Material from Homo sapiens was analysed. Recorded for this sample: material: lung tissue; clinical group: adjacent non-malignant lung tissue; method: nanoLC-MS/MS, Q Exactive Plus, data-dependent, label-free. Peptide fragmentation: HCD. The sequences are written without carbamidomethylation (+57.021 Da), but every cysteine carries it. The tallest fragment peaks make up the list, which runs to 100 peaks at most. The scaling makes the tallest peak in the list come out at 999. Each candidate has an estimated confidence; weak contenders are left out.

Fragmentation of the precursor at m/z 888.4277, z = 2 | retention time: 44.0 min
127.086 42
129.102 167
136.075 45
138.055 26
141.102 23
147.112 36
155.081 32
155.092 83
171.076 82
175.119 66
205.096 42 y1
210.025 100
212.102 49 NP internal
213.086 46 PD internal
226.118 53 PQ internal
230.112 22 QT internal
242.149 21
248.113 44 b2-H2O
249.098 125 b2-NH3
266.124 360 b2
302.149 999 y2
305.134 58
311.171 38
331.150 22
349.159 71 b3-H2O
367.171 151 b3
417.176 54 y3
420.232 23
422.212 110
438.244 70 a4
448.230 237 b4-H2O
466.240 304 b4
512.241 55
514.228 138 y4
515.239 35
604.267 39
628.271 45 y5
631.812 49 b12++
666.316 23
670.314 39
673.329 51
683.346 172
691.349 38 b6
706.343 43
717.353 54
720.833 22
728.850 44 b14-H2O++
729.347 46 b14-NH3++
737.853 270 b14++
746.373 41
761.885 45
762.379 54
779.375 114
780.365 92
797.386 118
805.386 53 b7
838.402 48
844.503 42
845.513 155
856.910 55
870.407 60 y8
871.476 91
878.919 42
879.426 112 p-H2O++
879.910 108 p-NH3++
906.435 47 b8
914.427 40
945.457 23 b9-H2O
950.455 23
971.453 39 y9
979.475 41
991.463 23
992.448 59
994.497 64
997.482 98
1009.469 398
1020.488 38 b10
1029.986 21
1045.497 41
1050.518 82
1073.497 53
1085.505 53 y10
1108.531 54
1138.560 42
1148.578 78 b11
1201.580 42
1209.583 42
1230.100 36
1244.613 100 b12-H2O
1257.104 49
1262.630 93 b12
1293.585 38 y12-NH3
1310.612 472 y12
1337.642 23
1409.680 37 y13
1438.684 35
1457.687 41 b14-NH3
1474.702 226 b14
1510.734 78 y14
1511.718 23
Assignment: HQTVPQNTGGKNPDPW
ID confidence: confident
Modifications: none | Formula: C77H114N24O25 | Monoisotopic mass: 1774.8387 Da | Precursor error: +1.2 ppm | Protein: Serotransferrin (TF, P02787) | Protein's organism: Homo sapiens | Neutral mass: 1774.841 Da | Order taken from the database: H1-Q2, P5-Q6